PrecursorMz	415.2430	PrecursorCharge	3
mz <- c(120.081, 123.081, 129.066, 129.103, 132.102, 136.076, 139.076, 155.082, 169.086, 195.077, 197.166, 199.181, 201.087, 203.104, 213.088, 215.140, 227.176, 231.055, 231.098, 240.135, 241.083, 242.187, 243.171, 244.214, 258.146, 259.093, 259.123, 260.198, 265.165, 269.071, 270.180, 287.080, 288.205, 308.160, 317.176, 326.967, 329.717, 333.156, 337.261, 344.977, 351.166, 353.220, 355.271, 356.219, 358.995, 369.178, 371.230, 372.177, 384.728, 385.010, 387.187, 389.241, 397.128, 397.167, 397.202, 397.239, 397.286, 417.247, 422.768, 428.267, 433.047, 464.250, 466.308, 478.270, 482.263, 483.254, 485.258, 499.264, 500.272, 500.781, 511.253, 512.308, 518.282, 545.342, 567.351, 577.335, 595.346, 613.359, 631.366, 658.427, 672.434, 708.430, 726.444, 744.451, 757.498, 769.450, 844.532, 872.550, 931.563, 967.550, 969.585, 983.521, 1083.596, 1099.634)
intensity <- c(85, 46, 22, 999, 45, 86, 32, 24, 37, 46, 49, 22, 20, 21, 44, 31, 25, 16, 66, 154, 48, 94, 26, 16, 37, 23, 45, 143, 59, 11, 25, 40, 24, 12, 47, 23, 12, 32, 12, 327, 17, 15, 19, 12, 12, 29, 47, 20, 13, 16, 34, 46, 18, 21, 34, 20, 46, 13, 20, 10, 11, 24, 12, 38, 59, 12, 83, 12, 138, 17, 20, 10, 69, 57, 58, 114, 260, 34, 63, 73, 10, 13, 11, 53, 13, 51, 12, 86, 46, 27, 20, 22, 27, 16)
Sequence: EEIKLLEEKL, 85%; else EELKLLEEKL, 15%
Mass alone cannot separate the I and L versions.
Theoretical neutral mass: 1242.7071 Da
Precursor mass error: +0.0 ppm
Intensity explained: 29%
Bonds covered: 8 of 9
Ions assigned for the leading candidate:
y1: 132.102
a2: 231.098
b2-H2O: 241.083
y2-H2O: 242.187
y2-NH3: 243.171
b2: 259.093
y2: 260.198
IKL internal: 355.271
LLE internal: 356.219
EEK-H2O internal: 369.178
y3-H2O: 371.230
b3: 372.177
EEK internal: 387.187
y3: 389.241
y7-NH3++: 428.267
b4-H2O: 482.263
b4: 500.272
y4: 518.282
b5-H2O: 595.346
b5: 613.359
y5: 631.366
b6-H2O: 708.430
b6: 726.444
y6: 744.451
y7: 872.550

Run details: The sample material stems from Homo sapiens. Sample details: material: lung tumor tissue; clinical group: non-small cell lung carcinoma; extract: MHC class I immunoprecipitation (W6/32), eluted peptides. Was there a digestion step? No, the peptides were measured without protease treatment. Data were collected on orbitrap.